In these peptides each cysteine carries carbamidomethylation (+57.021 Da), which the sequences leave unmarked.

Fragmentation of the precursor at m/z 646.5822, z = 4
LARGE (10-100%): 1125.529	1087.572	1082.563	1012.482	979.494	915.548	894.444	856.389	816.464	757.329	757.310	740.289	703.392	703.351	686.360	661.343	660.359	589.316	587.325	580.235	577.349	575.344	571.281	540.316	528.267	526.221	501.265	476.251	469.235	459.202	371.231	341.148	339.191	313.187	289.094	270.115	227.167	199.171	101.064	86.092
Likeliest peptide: IAQVQYLVDGLEEIGVVCQQAGGH (prob. 0.90)
Mods: only the fixed ones | Elemental formula: C112H179N31O37S | Monoisotopic mass: 2582.2799 Da | Error: +7.7 ppm | Backbone bonds with an ion: 10 of 23 | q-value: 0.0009 | Organism: Escherichia coli | Peptide ends: one end was not made by the enzyme | Order not shown by the fragments: I1-Q3, V4-Q5, Y6-L7, D9-G10, L11-E13, G15-V16, C18-A21, G22-H24
Interpreted peaks: y(3) = 270.115, b(3) = 313.187, b(5) = 540.316, b(6)-NH3 = 686.360, y(7)-NH3 = 740.289, y(7) = 757.310, b(7) = 816.464, y(8) = 856.389, b(8) = 915.548, y(10) = 1012.482, b(10) = 1087.572, y(11) = 1125.529

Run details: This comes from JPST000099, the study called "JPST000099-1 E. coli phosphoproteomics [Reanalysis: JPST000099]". The biological material was derived from Escherichia coli. Sample conditions: extract: phosphopeptide enrichment. The proteins underwent trypsin digestion. The instrument used was TripleTOF 5600.